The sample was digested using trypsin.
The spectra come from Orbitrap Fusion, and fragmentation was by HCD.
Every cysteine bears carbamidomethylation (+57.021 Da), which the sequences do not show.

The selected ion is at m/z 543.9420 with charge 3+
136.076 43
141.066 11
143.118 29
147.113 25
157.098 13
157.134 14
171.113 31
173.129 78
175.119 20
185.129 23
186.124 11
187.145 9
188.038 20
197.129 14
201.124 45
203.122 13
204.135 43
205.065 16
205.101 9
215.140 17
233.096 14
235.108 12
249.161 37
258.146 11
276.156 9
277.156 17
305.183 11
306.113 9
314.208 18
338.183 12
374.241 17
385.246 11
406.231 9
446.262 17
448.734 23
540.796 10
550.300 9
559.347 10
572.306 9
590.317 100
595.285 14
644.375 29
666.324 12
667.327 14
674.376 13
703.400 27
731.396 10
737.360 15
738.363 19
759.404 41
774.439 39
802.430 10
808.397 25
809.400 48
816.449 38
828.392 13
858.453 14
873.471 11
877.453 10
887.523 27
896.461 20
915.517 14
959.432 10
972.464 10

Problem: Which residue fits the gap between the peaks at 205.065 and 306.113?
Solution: Observed difference: 101.048. Matching residue: threonine (T). Residue mass: 101.048.

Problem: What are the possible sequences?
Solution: GM[Oxidation]TMIALHN[Deamidated]GGGVGIGK - 99%

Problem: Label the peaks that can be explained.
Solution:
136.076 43 n/a
141.066 11 b(2)-CH4SO
143.118 29 n/a
147.113 25 y(1)
157.098 13 n/a
157.134 14 n/a
171.113 31 n/a
173.129 78 n/a
175.119 20 n/a
185.129 23 n/a
186.124 11 y(2)-H2O
187.145 9 n/a
188.038 20 n/a
197.129 14 n/a
201.124 45 n/a
203.122 13 n/a
204.135 43 y(2)
205.065 16 b(2)
205.101 9 n/a
215.140 17 n/a
233.096 14 n/a
235.108 12 n/a
249.161 37 n/a
258.146 11 n/a
276.156 9 n/a
277.156 17 n/a
305.183 11 n/a
306.113 9 b(3)
314.208 18 n/a
338.183 12 n/a
374.241 17 y(4)
385.246 11 n/a
406.231 9 n/a
446.262 17 n/a
448.734 23 y(10) 2+
540.796 10 y(12) 2+
550.300 9 n/a
559.347 10 n/a
572.306 9 n/a
590.317 100 n/a
595.285 14 n/a
644.375 29 y(8)
666.324 12 n/a
667.327 14 n/a
674.376 13 n/a
703.400 27 n/a
731.396 10 n/a
737.360 15 n/a
738.363 19 n/a
759.404 41 y(9)
774.439 39 n/a
802.430 10 n/a
808.397 25 n/a
809.400 48 n/a
816.449 38 n/a
828.392 13 n/a
858.453 14 n/a
873.471 11 n/a
877.453 10 n/a
887.523 27 n/a
896.461 20 y(10)
915.517 14 n/a
959.432 10 n/a
972.464 10 n/a